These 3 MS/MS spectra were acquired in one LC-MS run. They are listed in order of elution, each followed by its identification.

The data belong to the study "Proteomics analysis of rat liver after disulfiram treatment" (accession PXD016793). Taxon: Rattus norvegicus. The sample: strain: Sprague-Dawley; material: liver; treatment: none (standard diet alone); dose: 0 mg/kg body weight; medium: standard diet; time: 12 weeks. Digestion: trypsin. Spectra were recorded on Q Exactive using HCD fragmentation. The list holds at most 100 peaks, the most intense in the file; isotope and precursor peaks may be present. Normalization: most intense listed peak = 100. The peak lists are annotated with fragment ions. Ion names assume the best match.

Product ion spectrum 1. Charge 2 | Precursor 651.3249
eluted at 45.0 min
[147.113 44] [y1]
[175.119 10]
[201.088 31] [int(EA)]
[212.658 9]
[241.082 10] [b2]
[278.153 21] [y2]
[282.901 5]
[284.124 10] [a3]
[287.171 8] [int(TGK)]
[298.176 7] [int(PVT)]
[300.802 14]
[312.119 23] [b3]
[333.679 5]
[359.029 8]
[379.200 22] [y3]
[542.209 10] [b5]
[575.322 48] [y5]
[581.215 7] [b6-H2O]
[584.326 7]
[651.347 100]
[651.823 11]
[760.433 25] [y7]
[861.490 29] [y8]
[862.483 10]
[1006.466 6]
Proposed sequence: [Gln->pyro-Glu]-QEAETGKPVTMK (confidence 99%)
PTMs: cyclisation to pyroglutamate on the N-terminus
Molecular formula: C55H92N14O20S
Intensity explained: 62%
Precursor neutral mass: 1300.635 Da
Stretches of unproven order: Q1-E2, G6-K7, P8-V9

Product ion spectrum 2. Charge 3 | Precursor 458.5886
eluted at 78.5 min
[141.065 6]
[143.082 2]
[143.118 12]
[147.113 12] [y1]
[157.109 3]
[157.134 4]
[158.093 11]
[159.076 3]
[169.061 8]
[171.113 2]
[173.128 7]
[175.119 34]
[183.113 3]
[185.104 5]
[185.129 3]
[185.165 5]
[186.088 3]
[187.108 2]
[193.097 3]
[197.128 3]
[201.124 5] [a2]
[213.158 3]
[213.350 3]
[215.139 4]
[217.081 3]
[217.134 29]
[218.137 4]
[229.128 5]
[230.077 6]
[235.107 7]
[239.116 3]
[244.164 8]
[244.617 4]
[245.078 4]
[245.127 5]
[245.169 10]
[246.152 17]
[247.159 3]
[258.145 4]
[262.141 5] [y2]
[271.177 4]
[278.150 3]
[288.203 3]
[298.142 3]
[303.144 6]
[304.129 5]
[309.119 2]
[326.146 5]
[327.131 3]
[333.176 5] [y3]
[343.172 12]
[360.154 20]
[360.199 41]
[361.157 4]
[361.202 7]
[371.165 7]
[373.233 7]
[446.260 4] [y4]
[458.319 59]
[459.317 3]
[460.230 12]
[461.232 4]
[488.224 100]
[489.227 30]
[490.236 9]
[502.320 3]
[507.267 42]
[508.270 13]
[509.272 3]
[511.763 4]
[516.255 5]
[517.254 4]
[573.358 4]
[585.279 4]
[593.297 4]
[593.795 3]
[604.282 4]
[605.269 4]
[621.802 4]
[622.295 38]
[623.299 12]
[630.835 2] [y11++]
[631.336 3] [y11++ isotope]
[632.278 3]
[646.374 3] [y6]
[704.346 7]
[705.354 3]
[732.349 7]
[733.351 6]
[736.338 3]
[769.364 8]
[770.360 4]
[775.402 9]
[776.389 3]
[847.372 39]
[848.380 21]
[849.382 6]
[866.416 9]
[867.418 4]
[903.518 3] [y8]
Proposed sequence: LDELKESILADK (confidence 90%)
PTMs: none
Molecular formula: C60H104N14O22
Intensity explained: 5%
Precursor neutral mass: 1372.744 Da
Stretches of unproven order: D2-L4, K5-E6, S7-I8
Further peaks fit a co-eluting peptide: EGYRPFDFNAR, charge 3, m/z 457.89; its peaks: y1 175.119, y3 360.199, y4 507.267, y5 622.295, y6 769.364, y7 866.416

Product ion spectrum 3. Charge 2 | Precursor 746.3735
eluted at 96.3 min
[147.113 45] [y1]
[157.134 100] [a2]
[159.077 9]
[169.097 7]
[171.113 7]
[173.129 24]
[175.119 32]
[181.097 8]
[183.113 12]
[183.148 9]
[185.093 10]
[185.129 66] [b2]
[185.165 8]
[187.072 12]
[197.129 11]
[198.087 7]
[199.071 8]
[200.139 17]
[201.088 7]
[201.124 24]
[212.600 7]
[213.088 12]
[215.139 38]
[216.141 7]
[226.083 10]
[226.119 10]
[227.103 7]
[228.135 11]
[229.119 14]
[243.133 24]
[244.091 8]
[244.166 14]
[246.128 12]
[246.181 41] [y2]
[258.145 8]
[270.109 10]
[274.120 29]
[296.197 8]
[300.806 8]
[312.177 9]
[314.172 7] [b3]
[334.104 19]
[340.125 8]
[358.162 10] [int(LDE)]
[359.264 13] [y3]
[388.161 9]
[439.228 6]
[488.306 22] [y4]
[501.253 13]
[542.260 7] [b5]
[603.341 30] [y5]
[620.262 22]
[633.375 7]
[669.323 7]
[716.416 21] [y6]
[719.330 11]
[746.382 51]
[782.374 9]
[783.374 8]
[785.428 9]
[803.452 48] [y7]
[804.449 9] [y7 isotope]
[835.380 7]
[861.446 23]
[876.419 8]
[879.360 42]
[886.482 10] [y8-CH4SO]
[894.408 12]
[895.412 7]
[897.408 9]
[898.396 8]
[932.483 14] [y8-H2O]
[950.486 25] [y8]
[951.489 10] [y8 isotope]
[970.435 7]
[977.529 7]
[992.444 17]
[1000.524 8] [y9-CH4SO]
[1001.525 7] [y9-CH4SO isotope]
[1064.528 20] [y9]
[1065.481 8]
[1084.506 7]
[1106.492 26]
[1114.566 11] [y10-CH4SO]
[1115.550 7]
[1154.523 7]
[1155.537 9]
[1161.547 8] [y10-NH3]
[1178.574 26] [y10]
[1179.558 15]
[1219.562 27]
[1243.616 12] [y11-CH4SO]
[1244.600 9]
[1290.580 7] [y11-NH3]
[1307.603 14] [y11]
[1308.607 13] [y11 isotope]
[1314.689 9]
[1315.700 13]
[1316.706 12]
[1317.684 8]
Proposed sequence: ALENNM[Oxidation]SLDEIVK (confidence 99%)
PTMs: oxidation on M6
Molecular formula: C62H106N16O24S
Intensity explained: 39%
Precursor neutral mass: 1490.732 Da
Stretches of unproven order: A1-L2
Further peaks fit a co-eluting peptide: LC[Carbamidomethyl]LNIC[Carbamidomethyl]VGESGDR, charge 2, m/z 746.85; its peaks: y1 175.119, b2 274.120, y6 620.262, y7 719.330, y8 879.360, y9 992.444, y10 1106.492